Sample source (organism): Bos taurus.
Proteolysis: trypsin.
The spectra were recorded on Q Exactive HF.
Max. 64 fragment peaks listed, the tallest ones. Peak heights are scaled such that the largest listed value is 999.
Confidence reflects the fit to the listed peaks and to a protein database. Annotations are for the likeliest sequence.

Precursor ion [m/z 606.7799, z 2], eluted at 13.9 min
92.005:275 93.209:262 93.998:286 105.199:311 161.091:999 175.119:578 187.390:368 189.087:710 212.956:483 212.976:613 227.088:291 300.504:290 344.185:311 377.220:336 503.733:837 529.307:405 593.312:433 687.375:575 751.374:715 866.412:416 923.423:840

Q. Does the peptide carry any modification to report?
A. Affirmative: oxidation on M9.

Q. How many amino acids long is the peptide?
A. The peptide is 12 residues long.

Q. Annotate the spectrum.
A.
- y(1) +R, 175.119
- y(5), 593.312
- y(7) +GT, 751.374
- y(8) +D, 866.412
- y(9) +G, 923.423
- b(2) +TS, 189.087
- y(5)-CH4SO, 529.307
- y(7)-CH4SO, 687.375
- y(10)-H2O^2, 503.733
- a(2), 161.091

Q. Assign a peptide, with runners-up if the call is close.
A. TSTGDGTAM(+15.99)VTR
P(correct): 0.99

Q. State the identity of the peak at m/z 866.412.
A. The annotation at m/z 866.412 is y(8), which stands for the last 8 residues (DGTAMVTR), charge 1+.

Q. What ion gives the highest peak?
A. m/z 161.091 corresponds to a(2), i.e. the first 2 residues (TS), charge 1+, minus CO.